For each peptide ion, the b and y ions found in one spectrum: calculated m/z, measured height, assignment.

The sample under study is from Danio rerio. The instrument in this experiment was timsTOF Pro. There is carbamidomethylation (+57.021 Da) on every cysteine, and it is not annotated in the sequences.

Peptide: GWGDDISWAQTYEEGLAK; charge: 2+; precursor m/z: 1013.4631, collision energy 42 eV
BEGIN PEAKS
218.150 | 60 = y2+;
244.108 | 42 = b2+;
331.234 | 56 = y3+;
388.255 | 78 = y4+;
416.156 | 70 = b4+;
517.298 | 62 = y5+;
531.183 | 42 = b5+;
644.267 | 100 = b6+;
646.341 | 59 = y6+;
731.299 | 58 = b7+;
809.404 | 39 = y7+;
910.452 | 85 = y8+;
917.379 | 32 = b8+;
988.416 | 42 = b9+;
1038.510 | 85 = y9+;
1109.547 | 73 = y10+;
1116.474 | 7 = b10+;
1217.522 | 30 = b11+;
1295.627 | 47 = y11+;
1380.585 | 7 = b12+;
1382.659 | 15 = y12+;
1495.743 | 20 = y13+;
1638.671 | 14 = b14+
END PEAKS

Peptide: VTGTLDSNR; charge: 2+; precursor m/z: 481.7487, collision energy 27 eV
BEGIN PEAKS
359.193 | 36 = b4+;
376.194 | 62 = y3+;
491.221 | 85 = y4+;
604.305 | 43 = y5+;
705.353 | 59 = y6+;
762.374 | 100 = y7+;
863.422 | 53 = y8+
END PEAKS

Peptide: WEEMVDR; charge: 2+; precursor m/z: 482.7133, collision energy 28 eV
BEGIN PEAKS
290.146 | 18 = y2+;
316.129 | 16 = b2+;
389.214 | 15 = y3+;
445.172 | 28 = b3+;
520.255 | 38 = y4+;
576.212 | 11 = b4+;
649.297 | 100 = y5+;
778.340 | 95 = y6+
END PEAKS

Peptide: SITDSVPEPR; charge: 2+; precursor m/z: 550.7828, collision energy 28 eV
BEGIN PEAKS
272.172 | 100 = y2+;
302.171 | 38 = b3+;
401.214 | 41 = y3+;
417.198 | 68 = b4+;
498.267 | 67 = y4+;
504.230 | 29 = b5+;
597.336 | 80 = y5+;
603.298 | 26 = b6+;
684.367 | 13 = y6+;
799.394 | 10 = y7+;
900.442 | 48 = y8+
END PEAKS

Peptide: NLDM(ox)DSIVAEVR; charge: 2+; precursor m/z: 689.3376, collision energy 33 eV
BEGIN PEAKS
228.134 | 10 = b2+;
274.187 | 19 = y2+;
343.161 | 46 = b3+;
403.230 | 16 = y3+;
474.267 | 100 = y4+;
490.197 | 18 = b4+;
573.336 | 86 = y5+;
605.224 | 9 = b5+;
686.420 | 40 = y6+;
773.452 | 40 = y7+;
805.340 | 17 = b7+;
888.479 | 27 = y8+;
904.408 | 12 = b8+;
975.445 | 13 = b9+;
1035.514 | 5 = y9+;
1104.488 | 16 = b10+;
1150.541 | 27 = y10+
END PEAKS

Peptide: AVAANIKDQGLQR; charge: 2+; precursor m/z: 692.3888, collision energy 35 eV
BEGIN PEAKS
242.150 | 25 = b3+;
303.178 | 20 = y2+;
313.187 | 22 = b4+;
416.262 | 16 = y3+;
427.230 | 44 = b5+;
473.283 | 29 = y4+;
540.314 | 30 = b6+;
601.342 | 49 = y5+;
668.409 | 7 = b7+;
716.369 | 65 = y6+;
783.436 | 17 = b8+;
844.464 | 100 = y7+;
911.495 | 4 = b9+;
957.548 | 13 = y8+;
968.516 | 14 = b10+;
1071.591 | 21 = y9+;
1142.628 | 3 = y10+;
1213.665 | 17 = y11+
END PEAKS

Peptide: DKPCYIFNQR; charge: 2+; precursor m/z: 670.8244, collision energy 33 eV
BEGIN PEAKS
341.182 | 87 = b3+;
417.220 | 100 = y3+;
501.213 | 80 = b4+;
564.289 | 93 = y4+;
664.276 | 22 = b5+;
677.373 | 71 = y5+;
777.360 | 53 = b6+;
840.436 | 73 = y6+;
1000.467 | 31 = y7+;
1097.520 | 44 = y8+
END PEAKS

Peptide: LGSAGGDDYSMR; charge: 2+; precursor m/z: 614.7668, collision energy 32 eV
BEGIN PEAKS
258.145 | 38 = b3+;
306.159 | 40 = y2+;
329.182 | 8 = b4+;
386.203 | 27 = b5+;
393.191 | 52 = y3+;
556.255 | 65 = y4+;
558.252 | 12 = b7+;
671.282 | 54 = y5+;
673.279 | 16 = b8+;
786.309 | 31 = y6+;
843.330 | 100 = y7+;
900.352 | 35 = y8+;
971.389 | 74 = y9+;
1058.421 | 12 = y10+;
1115.442 | 25 = y11+
END PEAKS

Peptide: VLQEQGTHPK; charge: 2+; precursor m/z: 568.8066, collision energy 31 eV
BEGIN PEAKS
244.166 | 20 = y2+;
341.218 | 69 = b3+;
381.224 | 100 = y3+;
470.261 | 54 = b4+;
482.272 | 35 = y4+;
539.294 | 57 = y5+;
598.320 | 33 = b5+;
655.341 | 32 = b6+;
667.352 | 37 = y6+;
756.389 | 35 = b7+;
796.395 | 66 = y7+;
893.448 | 46 = b8+;
924.453 | 55 = y8+;
1037.537 | 32 = y9+
END PEAKS